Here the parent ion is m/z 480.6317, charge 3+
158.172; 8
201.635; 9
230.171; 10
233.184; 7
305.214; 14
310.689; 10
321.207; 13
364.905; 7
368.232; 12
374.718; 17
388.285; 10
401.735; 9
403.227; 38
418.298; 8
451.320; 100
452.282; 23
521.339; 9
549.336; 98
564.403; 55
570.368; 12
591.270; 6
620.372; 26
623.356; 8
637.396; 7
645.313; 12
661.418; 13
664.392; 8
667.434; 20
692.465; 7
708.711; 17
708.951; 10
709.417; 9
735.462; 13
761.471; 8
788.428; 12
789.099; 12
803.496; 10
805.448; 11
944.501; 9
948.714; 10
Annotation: 451.32 is y_1 +K[+304.2071], 564.40 is y_2 +L, 692.47 is y_4 +GA, 549.34 is b_2 +[+304.2071]-PF, 620.37 is b_3 +A, 805.45 is b_5 +QG, 803.50 is y_5-17, 788.43 is b_5-17, 521.34 is a_2, 305.21 is intact tag
Best candidate: [+304.2071]-PFAQGALK[+304.2071]
Posterior probability: 99%
Modified residues: a TMTpro tag on the N-terminus and a TMTpro tag on K8; Formula: C55[13C]14H112N12[15N]4O16; Calculated monoisotopic mass: 1438.8793 Da; Precursor mass error: -4.2 ppm; Share of listed intensity explained: 49%; Backbone bonds with an ion: 6 of 7; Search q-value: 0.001; Protein match: Gelsolin (GSN, P06396); Organism: Homo sapiens; Observed mass: 1438.873 Da; Order not shown by the fragments: P1-F2

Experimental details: The biological material was derived from Homo sapiens. The sample: run type: fraction series; material: spinal cord tissue; extract: high-pH reversed-phase peptide fraction; fraction: 28. Protein digestion was performed with trypsin. Instrument: Orbitrap Astral (fragmentation by HCD).